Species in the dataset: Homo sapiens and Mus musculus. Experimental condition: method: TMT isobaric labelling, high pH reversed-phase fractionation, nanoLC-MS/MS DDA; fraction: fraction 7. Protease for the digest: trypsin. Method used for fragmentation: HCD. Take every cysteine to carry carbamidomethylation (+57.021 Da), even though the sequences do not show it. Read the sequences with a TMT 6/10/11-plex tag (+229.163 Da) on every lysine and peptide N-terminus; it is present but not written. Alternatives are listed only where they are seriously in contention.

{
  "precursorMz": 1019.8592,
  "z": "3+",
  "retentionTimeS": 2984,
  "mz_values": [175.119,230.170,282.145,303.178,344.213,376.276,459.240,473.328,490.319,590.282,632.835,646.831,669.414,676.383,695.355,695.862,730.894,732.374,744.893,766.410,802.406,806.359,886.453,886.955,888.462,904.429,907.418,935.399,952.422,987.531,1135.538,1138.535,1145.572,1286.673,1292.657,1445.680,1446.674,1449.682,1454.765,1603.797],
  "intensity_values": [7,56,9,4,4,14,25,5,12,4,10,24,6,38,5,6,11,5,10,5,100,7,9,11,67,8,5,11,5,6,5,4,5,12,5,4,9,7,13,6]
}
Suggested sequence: GGDMSEEKPVDPAPTTVPDGENK
Match probability: 0.99
Modifications: only the fixed ones | Chemical formula: C122[13C]12H216N29[15N]3O46S | Calculated mass: 3056.5581 Da | Bond coverage: 15 of 22 | Protein: Thioredoxin-related transmembrane protein 2 (Tmx2, Q9D710) | Residues: 270-292
Peak annotations:
* 230.170 = whole tag
* 344.213 = b2
* 376.276 = y1
* 459.240 = b3
* 490.319 = y2
* 590.282 = b4
* 646.831 = b8(2+)
* 669.414 = internal-KPVD
* 676.383 = y4
* 695.355 = b9(2+)
* 695.862 = b9(2+) isotope
* 744.893 = b10(2+)
* 802.406 = b11(2+)
* 806.359 = b6
* 886.453 = b13(2+)
* 886.955 = b13(2+) isotope
* 888.462 = y6
* 935.399 = b7
* 987.531 = y7
* 1286.673 = y10
* 1292.657 = b8
* 1454.765 = y12
* 1603.797 = b11